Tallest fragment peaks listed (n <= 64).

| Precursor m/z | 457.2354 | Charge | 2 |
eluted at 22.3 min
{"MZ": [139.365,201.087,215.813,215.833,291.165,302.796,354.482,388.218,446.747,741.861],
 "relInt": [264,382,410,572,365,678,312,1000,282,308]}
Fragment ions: 201.087 is b2, 291.165 is y3, 388.218 is y4
ID: EAIPDPSGK
Confidence: uncertain, 60%
Close rivals: n/a
Observed mass: 912.456 Da

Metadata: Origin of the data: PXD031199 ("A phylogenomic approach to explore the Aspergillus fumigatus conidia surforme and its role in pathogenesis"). Experimental condition: material: conidial surface peptides (trypsin shaving); medium: potato dextrose agar. Proteolysis was carried out with trypsin. Instrument for these spectra: Q Exactive HF.